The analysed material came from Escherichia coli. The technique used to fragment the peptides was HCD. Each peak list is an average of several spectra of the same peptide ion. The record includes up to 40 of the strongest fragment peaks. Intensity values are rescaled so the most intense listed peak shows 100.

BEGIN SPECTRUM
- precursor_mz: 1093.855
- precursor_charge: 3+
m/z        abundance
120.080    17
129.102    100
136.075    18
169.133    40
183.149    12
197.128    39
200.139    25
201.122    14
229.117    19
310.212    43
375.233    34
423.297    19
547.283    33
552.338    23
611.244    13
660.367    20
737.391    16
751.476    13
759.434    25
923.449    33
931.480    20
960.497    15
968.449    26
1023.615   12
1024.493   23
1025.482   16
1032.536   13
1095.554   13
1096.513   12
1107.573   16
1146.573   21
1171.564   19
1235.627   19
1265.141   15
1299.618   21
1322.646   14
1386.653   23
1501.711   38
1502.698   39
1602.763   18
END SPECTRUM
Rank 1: EAEGSHIMLGAQNVDLN(deam)LSGAFTGETSAAM(ox)LK
Confidence in the match: uncertain, 50%
Competing matches: EAEGSHIMLGAQN(deam)VDLNLSGAFTGETSAAM(ox)LK (uncertain, 40%)
From protein: Triosephosphate isomerase (tpiA, P0A858)
Location: 53-84
Organism: Escherichia coli
Marked peaks, assuming the first:
F immonium 120.08
y1-H2O 129.10
b6 611.24
y7 737.39
y9 923.45
y10-CH4SO 960.50
b9 968.45
y10 1024.49
b10 1025.48
b11 1096.51
y11-CH4SO 1107.57
y11 1171.56
y13-CH4SO 1235.63
y13 1299.62
y14-CH4SO 1322.65
y14 1386.65
b30-H2O++ 1501.71